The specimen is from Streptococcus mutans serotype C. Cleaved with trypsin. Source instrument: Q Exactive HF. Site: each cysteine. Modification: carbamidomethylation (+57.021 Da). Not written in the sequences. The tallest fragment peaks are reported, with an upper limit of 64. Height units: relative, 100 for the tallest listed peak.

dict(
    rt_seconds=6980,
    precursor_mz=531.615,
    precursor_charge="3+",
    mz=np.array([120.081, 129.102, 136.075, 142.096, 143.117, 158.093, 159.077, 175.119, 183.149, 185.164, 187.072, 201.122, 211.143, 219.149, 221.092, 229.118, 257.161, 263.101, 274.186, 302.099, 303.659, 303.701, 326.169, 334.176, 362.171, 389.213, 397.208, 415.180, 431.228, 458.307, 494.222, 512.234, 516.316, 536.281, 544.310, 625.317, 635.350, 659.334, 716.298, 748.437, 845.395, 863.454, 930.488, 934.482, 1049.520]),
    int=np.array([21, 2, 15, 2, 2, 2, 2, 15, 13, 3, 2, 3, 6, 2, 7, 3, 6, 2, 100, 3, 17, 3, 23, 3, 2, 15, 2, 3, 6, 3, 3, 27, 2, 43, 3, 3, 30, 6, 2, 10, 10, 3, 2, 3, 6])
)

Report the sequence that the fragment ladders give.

The precursor sits at m/z 531.615 with charge 3+, so the neutral mass is 1591.823 Da.

y series from the C-terminal end, starting value H2O + H+ (19.018):
y1 175.119: +156.101 = R
y2 274.186: +99.067 = V
y3 389.213: +115.027 = D
y4 536.281: +147.068 = F
y5 635.350: +99.069 = V
y6 748.437: +113.087 = L/I
y7 863.454: +115.017 = D
y8 934.482: +71.028 = A
y9 1049.520: +115.038 = D
What is left from the last y ion to MH+: 543.31 = a gap, not read here

b ladder from the N-terminus, baseline proton = 1.007:
b2 221.092: +220.085 = a mass that would fit G + Y
b3 334.176: +113.084 = L/I
b4 431.228: +97.052 = P
b5 544.310: +113.082 = L/I
b6 659.334: +115.024 = D
b? 845.395: +186.061 = a mass that would fit W, or A + D, or E + G

From these steps alone: <gap 220.085>LPLDADLVFDVR. L stands for leucine or isoleucine, which have the same mass.

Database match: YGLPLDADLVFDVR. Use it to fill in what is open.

Gap 220.085 -> YG (220.085)
Whole peptide: calculated 1591.825 Da, measured 1591.823.

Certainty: near certain, 99%
Identified fragments: Imm-F 120.081; Imm-Y 136.075; y1-NH3+ 158.093; DA-CO internal 159.077; y1+ 175.119; LP-CO internal 183.149; DA internal 187.072; LD-CO internal 201.122; LP internal 211.143; b2+ 221.092; LD internal 229.118; y2-NH3+ 257.161; FD internal 263.101; y2+ 274.186; DAD internal 302.099; PLD internal 326.169; b3+ 334.176; VFD internal 362.171; y3+ 389.213; PLDA internal 397.208; LDAD internal 415.180; b4+ 431.228; PLDAD internal 512.234; a5+ 516.316; y4+ 536.281; b5+ 544.310; PLDADL internal 625.317; y5+ 635.350; b6+ 659.334; y6+ 748.437; b8+ 845.395; y7+ 863.454; y8+ 934.482; y9+ 1049.520